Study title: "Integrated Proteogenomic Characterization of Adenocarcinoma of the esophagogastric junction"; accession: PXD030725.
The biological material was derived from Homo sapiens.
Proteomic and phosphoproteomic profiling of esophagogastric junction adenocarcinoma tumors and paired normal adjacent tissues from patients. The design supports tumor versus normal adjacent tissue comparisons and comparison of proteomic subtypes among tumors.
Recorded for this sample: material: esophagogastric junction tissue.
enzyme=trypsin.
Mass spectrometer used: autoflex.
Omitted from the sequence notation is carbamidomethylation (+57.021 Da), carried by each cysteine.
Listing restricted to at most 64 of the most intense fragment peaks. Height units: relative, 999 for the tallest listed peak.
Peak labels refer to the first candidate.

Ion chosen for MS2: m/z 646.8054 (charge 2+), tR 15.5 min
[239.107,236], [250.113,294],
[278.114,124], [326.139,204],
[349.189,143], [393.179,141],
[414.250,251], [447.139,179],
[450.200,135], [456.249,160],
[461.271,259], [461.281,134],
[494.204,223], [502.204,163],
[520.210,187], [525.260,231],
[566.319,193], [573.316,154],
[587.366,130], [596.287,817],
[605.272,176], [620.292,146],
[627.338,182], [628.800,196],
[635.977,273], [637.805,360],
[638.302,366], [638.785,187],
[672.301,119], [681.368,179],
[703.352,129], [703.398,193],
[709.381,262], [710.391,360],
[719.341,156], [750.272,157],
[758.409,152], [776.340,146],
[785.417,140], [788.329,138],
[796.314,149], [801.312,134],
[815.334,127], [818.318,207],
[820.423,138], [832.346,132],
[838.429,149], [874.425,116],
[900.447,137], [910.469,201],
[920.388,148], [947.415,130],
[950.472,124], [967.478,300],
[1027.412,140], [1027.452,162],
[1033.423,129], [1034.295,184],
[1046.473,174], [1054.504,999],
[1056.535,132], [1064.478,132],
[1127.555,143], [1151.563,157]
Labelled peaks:
461.271	y4
709.381	y6
838.429	y7
967.478	y8
1054.504	y9
596.287	y10++
832.346	b7
1033.423	b9
820.423	y7-H2O
637.805	precursor-H2O++
638.302	precursor-NH3++
450.200	int FTNS
Suggested sequence: THSEEFTNSLK
Confidence: 99%
Also possible: none in contention
Modified residues: none | Matched intensity: 31% | Cleavages seen: 7 of 10 | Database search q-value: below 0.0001 | Organism: Homo sapiens | Order taken from the database: F6-T7, N8-S9, L10-K11